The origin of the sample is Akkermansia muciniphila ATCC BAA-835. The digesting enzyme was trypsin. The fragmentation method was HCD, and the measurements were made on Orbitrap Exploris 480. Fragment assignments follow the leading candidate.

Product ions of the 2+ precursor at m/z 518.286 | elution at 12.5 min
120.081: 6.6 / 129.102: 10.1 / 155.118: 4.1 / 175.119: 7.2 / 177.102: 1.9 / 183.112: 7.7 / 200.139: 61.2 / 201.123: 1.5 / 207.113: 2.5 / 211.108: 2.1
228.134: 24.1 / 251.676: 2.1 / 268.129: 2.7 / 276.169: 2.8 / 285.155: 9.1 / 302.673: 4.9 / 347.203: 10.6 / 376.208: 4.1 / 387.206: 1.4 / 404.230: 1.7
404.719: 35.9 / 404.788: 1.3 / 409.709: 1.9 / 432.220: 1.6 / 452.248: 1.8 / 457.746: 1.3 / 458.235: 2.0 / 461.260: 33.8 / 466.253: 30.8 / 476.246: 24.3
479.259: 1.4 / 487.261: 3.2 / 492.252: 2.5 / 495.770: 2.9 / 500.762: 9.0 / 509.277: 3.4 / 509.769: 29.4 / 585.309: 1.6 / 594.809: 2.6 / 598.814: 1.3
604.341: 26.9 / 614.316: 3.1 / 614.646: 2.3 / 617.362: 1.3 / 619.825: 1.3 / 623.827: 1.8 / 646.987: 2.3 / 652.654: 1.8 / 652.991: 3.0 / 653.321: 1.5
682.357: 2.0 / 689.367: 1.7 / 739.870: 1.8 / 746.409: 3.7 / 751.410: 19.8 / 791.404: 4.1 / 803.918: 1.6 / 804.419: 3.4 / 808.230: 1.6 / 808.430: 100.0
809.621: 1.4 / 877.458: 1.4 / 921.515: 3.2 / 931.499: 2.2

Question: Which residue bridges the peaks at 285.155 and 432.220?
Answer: Observed 147.065, residue mass 147.068, matched to phenylalanine (F).

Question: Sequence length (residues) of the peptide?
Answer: 9 amino acid residues.

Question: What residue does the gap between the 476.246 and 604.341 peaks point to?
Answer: Spacing 128.095 -> lysine (K), residue mass 128.095.

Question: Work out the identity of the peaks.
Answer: 175.119 y1; 276.169 y2; 347.203 y3; 476.246 y4; 604.341 y5; 302.673 y5++; 751.410 y6; 376.208 y6++; 808.430 y7; 404.719 y7++; 921.515 y8; 461.260 y8++; 228.134 b2; 285.155 b3; 432.220 b4; 689.367 b6; 458.235 y4-H2O; 791.404 y7-NH3; 211.108 b2-NH3; 268.129 b3-NH3; 200.139 a2; 404.230 a4; 509.277 prec-H2O++; 509.769 prec-NH3++; 120.081 immonium F

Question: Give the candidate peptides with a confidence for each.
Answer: NLGFKEATR
Conf.: 90%

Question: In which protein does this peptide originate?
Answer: DNA-directed RNA polymerase subunit beta' (rpoC, B2UQY1), residues 637 to 645.

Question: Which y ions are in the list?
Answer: y1, y2, y3, y4, y5, y6, y7 and y8.

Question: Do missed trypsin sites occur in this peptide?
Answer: The sequence shows 1: after K5.

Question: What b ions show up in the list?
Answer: b2, b3, b4 and b6.